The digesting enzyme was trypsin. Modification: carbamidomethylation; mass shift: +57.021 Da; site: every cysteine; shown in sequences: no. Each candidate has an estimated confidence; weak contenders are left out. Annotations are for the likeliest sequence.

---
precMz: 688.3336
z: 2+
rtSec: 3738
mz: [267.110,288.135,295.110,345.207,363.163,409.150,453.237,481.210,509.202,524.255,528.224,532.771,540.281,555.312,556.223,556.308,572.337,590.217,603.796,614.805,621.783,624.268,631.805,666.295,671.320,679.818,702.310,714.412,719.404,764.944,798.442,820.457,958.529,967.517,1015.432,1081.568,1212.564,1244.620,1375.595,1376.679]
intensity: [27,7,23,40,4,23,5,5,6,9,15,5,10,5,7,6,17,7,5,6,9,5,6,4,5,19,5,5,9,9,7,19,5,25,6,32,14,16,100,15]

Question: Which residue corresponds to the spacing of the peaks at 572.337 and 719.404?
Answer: The gap is 147.067, which matches phenylalanine (F), residue mass 147.068.

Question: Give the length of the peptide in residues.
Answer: It has 11 residues.

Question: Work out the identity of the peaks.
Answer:
345.21 → y3 +PTK
572.34 → y5 +NI
719.40 → y6 +F
820.46 → y7 +T
967.52 → y8 +F
1081.57 → y9 +N
1244.62 → y10 +Y
295.11 → b2 +MY
409.15 → b3 +N
556.22 → b4 +F
555.31 → y5-NH3
532.77 → y9-NH3++
267.11 → a2
528.22 → a4
679.82 → parent-NH3++
363.16 → internal-NFT

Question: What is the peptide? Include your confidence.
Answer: MYNFTFNIPTK (0.99)

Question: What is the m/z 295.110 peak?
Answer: That peak, m/z 295.110, is b2: the first 2 residues (MY), charge 1+.

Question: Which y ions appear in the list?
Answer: y3, y5, y6, y7, y8, y9 and y10.